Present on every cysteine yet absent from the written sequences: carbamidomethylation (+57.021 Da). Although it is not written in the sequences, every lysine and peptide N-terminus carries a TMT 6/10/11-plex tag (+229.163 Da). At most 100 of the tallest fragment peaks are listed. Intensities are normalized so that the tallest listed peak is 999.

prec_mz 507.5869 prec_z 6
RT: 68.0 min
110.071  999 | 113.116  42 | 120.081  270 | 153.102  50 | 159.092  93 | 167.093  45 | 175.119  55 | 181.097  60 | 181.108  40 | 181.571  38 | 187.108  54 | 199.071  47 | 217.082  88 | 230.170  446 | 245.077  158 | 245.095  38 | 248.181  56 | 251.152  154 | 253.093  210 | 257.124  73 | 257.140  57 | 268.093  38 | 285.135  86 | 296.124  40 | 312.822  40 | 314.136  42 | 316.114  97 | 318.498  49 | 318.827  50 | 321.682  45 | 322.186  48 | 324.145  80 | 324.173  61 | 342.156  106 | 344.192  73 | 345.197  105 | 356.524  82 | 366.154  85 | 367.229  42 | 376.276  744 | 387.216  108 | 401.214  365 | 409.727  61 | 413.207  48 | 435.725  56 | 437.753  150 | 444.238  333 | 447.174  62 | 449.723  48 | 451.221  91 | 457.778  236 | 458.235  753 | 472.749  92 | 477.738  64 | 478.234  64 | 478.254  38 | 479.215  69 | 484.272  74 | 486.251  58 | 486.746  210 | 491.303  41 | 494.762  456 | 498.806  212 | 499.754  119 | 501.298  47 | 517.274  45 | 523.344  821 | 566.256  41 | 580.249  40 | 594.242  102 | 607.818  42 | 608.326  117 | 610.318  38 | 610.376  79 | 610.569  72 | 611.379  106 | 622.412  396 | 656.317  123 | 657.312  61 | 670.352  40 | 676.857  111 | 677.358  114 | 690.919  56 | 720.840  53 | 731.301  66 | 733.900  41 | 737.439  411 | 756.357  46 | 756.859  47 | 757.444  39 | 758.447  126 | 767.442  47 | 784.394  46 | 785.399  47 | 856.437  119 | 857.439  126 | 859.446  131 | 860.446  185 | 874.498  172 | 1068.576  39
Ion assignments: y1 +K = 376.276 | y2 +F = 523.344 | y3 +V = 622.412 | y4 +D = 737.439 | y5 +H = 874.498 | y5++ = 437.753 | y7 +GH = 1068.576 | y8++ +F = 608.326 | y9++ +H = 676.857 | b1 +D = 345.197 | b2 +R = 501.298 | b2++ = 251.152 | b3++ +W = 344.192 | b4++ +N = 401.214 | b5++ +N = 458.235 | b2-NH3 = 484.272 | b3-NH3 = 670.352 | b4-NH3 = 784.394 | b5-NH3++ = 449.723 | b6-H2O++ = 499.754 | DE-CO internal = 217.082 | DE internal = 245.077 | PM[Oxidation] internal = 245.095 | HD internal = 253.093 | HF-CO internal = 257.140 | HF internal = 285.135 | DEA internal = 316.114 | ALH internal = 322.186 | HFG internal = 342.156 | GHHD internal = 447.174 | HFGH internal = 479.215 | immonium H = 110.071 | immonium F = 120.081 | immonium W = 159.092 | intact tag = 230.170 | y9++ M+1 = 677.358
Leading candidate: DRWNNTPM[Oxidation]DEALHFGHHDVFK
P(correct): 99%
Runners-up: n/a
Mods: oxidation on M8
Molecular formula: C130[13C]8H200N36[15N]2O38S
Calculated monoisotopic mass: 3039.4816 Da
Share of listed intensity explained: 59%
Backbone bonds with an ion: 13 of 20
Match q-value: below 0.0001
Precursor neutral mass: 3039.478 Da
Order not fixed by the main ion series: T6-L12, G15-H16

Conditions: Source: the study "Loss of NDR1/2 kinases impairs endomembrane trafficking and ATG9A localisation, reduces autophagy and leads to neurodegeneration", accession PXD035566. The material is from Mus musculus. Experimental condition: strain: C57BL/6J background; material: hippocampus; time: postnatal day 20; extract: total proteome (phospho-enrichment flow-through), high-pH reversed-phase fraction; tmt mix: 5 control and 5 Ndr1/2 double knockout hippocampi; fraction: high-pH fraction 4. Peptides were produced with trypsin as the protease. MS2 spectra: HCD, acquired on Orbitrap Eclipse.